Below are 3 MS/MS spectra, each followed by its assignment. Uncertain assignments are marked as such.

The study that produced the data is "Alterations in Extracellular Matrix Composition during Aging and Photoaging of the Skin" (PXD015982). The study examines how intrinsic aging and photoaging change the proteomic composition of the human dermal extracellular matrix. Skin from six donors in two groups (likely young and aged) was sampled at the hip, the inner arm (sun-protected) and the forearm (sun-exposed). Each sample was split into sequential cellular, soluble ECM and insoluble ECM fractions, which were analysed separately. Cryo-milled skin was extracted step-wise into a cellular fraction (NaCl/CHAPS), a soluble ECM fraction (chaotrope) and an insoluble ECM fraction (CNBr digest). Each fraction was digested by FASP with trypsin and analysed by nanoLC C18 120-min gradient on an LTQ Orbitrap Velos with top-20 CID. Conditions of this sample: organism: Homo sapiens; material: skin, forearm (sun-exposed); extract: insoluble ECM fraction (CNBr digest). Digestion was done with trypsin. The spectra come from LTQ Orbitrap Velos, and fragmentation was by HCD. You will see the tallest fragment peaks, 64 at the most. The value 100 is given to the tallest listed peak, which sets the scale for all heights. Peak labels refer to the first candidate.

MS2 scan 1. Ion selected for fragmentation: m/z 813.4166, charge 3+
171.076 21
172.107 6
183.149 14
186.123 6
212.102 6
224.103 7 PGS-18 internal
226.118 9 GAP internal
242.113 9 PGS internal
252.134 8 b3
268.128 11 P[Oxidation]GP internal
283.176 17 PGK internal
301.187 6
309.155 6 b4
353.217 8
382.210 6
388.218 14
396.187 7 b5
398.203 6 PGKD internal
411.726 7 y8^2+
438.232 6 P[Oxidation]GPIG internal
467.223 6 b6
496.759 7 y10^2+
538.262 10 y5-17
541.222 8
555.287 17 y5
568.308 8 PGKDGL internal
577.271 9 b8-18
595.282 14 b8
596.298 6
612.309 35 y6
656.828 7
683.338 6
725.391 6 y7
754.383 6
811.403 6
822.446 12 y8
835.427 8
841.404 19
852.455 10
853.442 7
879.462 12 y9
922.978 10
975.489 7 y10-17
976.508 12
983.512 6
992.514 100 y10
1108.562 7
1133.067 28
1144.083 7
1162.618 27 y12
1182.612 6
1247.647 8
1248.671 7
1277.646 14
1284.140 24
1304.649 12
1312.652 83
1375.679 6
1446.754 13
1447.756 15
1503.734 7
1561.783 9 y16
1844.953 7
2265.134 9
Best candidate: GPPGSAGAPGKDGLNGLP[Oxidation]GPIGPP[Oxidation]GP[Oxidation]R
Assignment confidence: less likely
Competing matches: GPPGSAGAPGKDGLNGLP[Oxidation]GPIGP[Oxidation]P[Oxidation]GPR (less likely)
Localization is not certain.

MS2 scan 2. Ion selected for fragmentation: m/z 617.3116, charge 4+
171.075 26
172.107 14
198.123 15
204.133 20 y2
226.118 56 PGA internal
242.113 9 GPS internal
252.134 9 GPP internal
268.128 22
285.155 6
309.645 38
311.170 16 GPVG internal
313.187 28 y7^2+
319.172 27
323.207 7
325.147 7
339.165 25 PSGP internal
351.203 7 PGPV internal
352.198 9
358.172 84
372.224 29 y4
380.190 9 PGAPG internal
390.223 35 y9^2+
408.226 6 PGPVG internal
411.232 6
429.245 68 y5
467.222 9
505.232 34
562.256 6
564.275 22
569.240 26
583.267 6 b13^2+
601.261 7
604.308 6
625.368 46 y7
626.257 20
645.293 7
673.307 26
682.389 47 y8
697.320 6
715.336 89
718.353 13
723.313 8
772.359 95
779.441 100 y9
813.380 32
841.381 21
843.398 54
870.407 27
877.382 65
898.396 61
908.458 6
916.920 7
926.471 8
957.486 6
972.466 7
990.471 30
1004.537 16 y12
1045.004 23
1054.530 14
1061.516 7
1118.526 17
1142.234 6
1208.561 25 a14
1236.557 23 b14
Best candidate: GDRGETGPSGPPGAPGAPGAPGPVGPAGK with an M+1 precursor
Assignment confidence: highly likely

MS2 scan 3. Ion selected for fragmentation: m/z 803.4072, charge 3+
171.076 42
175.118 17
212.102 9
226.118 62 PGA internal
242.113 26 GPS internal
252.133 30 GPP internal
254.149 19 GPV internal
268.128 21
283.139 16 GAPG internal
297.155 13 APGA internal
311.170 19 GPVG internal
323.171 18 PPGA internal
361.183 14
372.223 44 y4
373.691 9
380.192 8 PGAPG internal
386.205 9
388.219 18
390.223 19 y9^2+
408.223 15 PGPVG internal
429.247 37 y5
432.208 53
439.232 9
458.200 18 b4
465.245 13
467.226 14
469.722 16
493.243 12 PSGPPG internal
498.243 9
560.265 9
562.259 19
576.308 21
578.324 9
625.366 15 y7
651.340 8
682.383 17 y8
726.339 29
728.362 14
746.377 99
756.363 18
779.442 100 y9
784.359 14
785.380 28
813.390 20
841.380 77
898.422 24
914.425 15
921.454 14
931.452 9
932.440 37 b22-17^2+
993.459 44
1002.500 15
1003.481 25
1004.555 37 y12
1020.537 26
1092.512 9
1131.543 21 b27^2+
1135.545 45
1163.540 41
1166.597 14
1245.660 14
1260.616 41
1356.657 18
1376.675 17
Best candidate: DRGETGPSGPPGAPGAPGAPGPVGPAGK
Assignment confidence: highly likely